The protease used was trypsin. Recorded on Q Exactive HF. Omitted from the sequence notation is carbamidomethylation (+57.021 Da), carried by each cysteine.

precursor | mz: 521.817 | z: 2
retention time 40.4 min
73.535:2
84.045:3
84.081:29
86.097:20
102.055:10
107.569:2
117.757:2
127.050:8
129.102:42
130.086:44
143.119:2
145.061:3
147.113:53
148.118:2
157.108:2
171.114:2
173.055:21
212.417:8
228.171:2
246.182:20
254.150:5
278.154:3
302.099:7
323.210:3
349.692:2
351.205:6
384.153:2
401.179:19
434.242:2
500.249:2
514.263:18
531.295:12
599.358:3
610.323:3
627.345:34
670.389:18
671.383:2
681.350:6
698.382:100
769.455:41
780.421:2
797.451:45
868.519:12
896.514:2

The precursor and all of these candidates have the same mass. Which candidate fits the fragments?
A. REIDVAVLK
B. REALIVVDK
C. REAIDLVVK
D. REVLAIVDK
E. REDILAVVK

Selected: E, REDILAVVK. Per candidate, the matched b and y ions number 3 for A, 2 for B, 6 for C, 2 for D and 9 for E.

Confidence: 0.99
Interpreted peaks: 84.045: Imm-E-18; 84.081: Imm-K-17; 86.097: Imm-L/I; 102.055: Imm-E; 129.102: y1-18; 130.086: y1-17; 143.119: internal AV-28; 147.113: y1; 148.118: y1 M+1; 171.114: internal AV; 228.171: y2-18; 246.182: y2; 349.692: b6^2; 384.153: b3-17; 401.179: b3; 514.263: b4; 610.323: b5-17; 627.345: b5; 670.389: a6; 681.350: b6-17; 698.382: b6; 769.455: a7; 780.421: b7-17; 797.451: b7; 868.519: y8-18; 896.514: b8